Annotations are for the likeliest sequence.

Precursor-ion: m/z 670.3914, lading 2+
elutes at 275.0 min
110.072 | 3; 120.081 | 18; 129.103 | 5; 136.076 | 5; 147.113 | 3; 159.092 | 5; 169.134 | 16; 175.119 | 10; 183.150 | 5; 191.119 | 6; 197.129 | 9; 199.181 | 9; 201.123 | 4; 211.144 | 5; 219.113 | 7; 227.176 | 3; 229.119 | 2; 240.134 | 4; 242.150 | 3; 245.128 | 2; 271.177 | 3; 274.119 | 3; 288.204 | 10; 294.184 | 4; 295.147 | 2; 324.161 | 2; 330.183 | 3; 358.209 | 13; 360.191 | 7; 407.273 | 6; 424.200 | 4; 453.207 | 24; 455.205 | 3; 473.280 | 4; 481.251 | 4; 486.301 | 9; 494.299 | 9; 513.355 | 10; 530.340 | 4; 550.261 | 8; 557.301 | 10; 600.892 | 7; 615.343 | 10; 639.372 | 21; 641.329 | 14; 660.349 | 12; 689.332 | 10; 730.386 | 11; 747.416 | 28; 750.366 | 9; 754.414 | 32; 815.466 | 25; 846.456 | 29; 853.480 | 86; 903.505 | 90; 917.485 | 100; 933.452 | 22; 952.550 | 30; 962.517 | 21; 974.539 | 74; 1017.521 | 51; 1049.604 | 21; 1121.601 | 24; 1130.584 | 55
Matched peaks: 147.113 (y1 +K), 294.184 (y2 +F), 407.273 (y3 +L), 494.299 (y4 +S), 641.329 (y5 +M[Oxidation]), 754.414 (y6 +I), 917.485 (y7 +Y), 557.301 (y9++ +PV), 227.176 (b2 +LL), 129.103 (y1-H2O), 853.480 (y7-CH4SO), 952.550 (y8-CH4SO), 1049.604 (y9-CH4SO), 199.181 (a2), 360.191 (internal PVY), 473.280 (internal LPVY), 120.081 (F immonium), 136.076 (Y immonium)
Putative IDs: {"LLPVYIM[Oxidation]SLFK": 0.99}
Elemental formula: C66H106N12O15S
Mass error: +4.6 ppm
Intensity explained: 35%
Bonds covered: 8 of 10
Protein: Sec23/Sec24 helical domain-containing protein (BN1205_067577, V4YX08)
Location: 1327-1337
Taxon: Toxoplasma gondii
Order not shown by the fragments: P3-V4

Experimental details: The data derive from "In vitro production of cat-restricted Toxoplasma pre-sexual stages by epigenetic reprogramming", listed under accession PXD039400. The study's record names Homo sapiens and Toxoplasma gondii RH. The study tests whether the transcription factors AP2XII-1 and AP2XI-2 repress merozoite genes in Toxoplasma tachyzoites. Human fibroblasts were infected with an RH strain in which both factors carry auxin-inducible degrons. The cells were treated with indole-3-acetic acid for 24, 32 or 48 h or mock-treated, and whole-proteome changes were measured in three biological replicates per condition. Experimental condition: strain: RH AP2XII-1 mAID / AP2XI-2 mAID; material: infected human foreskin fibroblast cells; genotype: AP2XII-1 and AP2XI-2 conditional double knockdown (auxin-inducible degron); treatment: indole-3-acetic acid (AP2 depletion); time: 48 h; medium: DMEM with 10% fetal bovine serum. The protein sample was treated with trypsin for digestion. Source instrument: Q Exactive HF.